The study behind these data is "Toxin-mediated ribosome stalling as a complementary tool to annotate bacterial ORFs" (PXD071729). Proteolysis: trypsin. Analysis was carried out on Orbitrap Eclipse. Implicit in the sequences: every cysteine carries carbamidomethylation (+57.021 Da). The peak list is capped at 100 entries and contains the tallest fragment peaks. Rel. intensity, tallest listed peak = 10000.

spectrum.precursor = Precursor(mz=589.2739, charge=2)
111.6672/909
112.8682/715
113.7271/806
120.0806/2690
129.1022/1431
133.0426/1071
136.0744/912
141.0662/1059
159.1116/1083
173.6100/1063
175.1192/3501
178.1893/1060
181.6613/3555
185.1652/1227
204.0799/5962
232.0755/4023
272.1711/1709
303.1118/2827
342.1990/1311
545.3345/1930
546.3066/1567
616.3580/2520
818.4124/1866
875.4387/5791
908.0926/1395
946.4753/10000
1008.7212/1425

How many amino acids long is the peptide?
Residues: 11.

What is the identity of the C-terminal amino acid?
Arginine, written R.

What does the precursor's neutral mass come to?
Take the m/z, subtract 1.00728, multiply what remains by 2, and you get 1176.533 Da.

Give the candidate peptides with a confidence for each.
CAAGSDAAWLR
Posterior probability: 99%

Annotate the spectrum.
946.4753 y_9; 204.0799 a_2; 875.4387 y_8; 232.0755 b_2; 175.1192 y_1; 303.1118 b_3; 616.3580 y_5; 818.4124 y_7; 133.0426 a_1